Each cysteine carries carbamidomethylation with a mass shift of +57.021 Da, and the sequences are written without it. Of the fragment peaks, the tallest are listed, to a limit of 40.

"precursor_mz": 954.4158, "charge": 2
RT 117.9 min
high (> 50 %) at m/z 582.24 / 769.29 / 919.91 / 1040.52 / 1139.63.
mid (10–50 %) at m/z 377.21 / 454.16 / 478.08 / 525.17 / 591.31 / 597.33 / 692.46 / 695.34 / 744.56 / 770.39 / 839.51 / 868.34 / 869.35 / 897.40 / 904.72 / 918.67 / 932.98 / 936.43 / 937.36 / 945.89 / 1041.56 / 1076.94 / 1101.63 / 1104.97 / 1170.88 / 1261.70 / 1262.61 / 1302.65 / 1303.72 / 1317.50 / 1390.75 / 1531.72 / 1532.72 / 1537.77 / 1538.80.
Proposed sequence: [Carbamyl]-GYDVQYVSNFTDVDDK 85%
Calculated monoisotopic mass: 1906.8221 Da | Precursor mass error: -2.6 ppm | Bonds covered: 9 of 15 | Protein match: Cysteine--tRNA ligase (cysS, Q06752) | Protein positions: 59-74 | Measured neutral mass: 1906.817 Da | Residues the ladder does not order: Y2-V4, S8-N9, D12-V13, D14-K16
Peak assignments: 1040.52 = y9, 769.29 = b6, 1139.63 = y10, 868.34 = b7, 1041.56 = y9 isotope, 770.39 = b6 isotope, 839.51 = y7, 1302.65 = y11, 377.21 = y3, 869.35 = b7 isotope, 936.43 = y8-NH3, 591.31 = y5, 692.46 = y6, 1532.72 = b13 isotope, 478.08 = b4, 1531.72 = b13, 904.72 = y15++, 1317.50 = b11

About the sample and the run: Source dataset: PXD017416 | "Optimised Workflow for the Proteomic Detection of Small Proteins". Sample organism: Bacillus subtilis subsp. subtilis str. 168. Digestion: trypsin. Fragmentation mode: CID. Low-resolution MS/MS; allow 0.5 m/z on fragment masses.